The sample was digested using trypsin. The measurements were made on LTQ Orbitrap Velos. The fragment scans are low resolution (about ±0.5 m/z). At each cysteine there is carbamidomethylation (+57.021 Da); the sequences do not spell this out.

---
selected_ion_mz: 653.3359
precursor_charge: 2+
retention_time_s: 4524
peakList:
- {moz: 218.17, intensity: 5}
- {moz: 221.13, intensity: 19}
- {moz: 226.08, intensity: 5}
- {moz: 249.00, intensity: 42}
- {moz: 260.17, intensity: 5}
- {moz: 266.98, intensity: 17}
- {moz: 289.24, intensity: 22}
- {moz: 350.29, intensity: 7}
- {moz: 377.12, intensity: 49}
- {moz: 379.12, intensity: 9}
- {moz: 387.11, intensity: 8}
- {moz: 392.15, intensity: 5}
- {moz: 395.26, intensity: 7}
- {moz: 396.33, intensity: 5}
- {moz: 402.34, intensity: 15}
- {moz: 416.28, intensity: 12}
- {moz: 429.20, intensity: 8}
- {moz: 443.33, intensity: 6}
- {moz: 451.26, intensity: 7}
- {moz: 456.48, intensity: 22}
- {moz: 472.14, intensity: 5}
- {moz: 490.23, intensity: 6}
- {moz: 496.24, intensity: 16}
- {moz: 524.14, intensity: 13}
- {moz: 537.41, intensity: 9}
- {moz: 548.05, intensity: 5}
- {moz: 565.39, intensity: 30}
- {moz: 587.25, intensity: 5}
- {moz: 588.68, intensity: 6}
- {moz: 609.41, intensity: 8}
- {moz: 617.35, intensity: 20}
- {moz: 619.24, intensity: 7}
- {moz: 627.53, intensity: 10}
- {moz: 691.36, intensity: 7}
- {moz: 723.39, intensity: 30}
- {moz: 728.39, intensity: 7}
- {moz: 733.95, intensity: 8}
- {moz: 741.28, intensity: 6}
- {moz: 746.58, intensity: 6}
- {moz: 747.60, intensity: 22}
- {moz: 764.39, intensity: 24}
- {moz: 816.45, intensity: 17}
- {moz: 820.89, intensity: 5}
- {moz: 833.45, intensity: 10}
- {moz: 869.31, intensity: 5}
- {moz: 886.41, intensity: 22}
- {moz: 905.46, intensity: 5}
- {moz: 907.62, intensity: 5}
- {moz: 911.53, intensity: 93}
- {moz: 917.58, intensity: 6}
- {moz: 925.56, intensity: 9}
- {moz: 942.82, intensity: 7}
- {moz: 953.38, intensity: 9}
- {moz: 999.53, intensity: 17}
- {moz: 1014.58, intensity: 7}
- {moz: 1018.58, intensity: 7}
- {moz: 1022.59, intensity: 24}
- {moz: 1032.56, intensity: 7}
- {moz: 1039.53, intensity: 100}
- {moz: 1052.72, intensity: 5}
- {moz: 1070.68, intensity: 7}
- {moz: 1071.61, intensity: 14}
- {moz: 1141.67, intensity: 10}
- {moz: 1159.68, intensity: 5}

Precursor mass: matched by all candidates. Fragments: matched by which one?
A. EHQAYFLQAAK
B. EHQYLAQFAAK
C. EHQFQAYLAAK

C; EHQFQAYLAAK. The b and y ions that match come to 9 for A, 9 for B and 13 for C.

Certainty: confident, 99%
Peak identities:
ion	m/z
y2+	218.17
b2-H2O+	249.00
y3+	289.24
b3-H2O+	377.12
b3+	395.26
y4+	402.34
y8++	456.48
b4-H2O+	524.14
y5+	565.39
b6-H2O+	723.39
b6+	741.28
y7+	764.39
b7-H2O+	886.41
y8+	911.53
b8-H2O+	999.53
y9-NH3+	1022.59
y9+	1039.53
b9-H2O+	1070.68
b9-NH3+	1071.61